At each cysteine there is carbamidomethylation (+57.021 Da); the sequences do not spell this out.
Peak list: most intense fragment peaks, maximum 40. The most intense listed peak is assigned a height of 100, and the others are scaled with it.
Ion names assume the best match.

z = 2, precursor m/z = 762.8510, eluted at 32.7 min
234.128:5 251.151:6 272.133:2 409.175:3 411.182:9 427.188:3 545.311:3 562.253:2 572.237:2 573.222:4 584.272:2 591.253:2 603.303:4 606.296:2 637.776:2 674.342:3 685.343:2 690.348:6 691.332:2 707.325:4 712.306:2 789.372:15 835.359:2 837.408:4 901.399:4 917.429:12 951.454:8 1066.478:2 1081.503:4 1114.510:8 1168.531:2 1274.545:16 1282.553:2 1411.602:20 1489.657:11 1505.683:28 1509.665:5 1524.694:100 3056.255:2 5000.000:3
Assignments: 251.151 is b2 | 409.175 is b6-18(2+) | 411.182 is b3 | 603.303 is y5 | 637.776 is y10(2+) | 690.348 is y6 | 835.359 is b6 | 837.408 is y7 | 951.454 is y8 | 1114.510 is y9 | 1274.545 is y10 | 1411.602 is y11 | 1524.694 is precursor
Best hit: LHCYNFSGEEIR
How sure: 0.99
Formula: C66H97N19O21S
Calculated mass: 1523.6827 Da
Matched intensity: 59%
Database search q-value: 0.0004
Observed mass: 1523.687 Da
Probably co-isolated: QLDSYQDEELQR (2+), giving 674.342 is y5 | 789.372 is y6 | 917.429 is y7 | 1282.553 is y10

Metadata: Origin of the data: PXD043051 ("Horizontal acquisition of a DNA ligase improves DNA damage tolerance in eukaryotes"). Organism(s): Adineta vaga. Experimental condition: material: whole animal soluble protein extract. The peptides result from digestion with trypsin. The mass spectrometer was timsTOF Pro.